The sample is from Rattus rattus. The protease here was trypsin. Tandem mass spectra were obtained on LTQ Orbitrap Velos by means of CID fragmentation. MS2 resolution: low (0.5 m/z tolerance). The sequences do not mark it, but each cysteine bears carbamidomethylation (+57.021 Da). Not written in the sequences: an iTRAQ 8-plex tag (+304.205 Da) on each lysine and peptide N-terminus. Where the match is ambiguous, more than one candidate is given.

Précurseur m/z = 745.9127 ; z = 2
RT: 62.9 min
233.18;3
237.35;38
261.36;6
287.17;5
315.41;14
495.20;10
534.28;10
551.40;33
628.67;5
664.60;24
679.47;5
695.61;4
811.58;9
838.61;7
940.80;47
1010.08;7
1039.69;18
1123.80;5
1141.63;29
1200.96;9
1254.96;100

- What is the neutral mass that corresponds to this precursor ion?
  Computed: 1489.811 Da. Method: (m/z − 1.00728) × 2.

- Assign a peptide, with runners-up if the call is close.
  FLDFISNIFA (99%)

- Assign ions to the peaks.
  1254.96 [b8], 940.80 [b5], 237.35 [y2], 551.40 [y5], 1141.63 [b7], 664.60 [y6], 1039.69 [y9], 534.28 [y5-17], 811.58 [y7], 1123.80 [b7-18]

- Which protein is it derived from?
  Phosphatidylinositol 5-phosphate 4-kinase type-2 gamma (Pip4k2c, O88370, Rattus norvegicus), residues 411 to 420.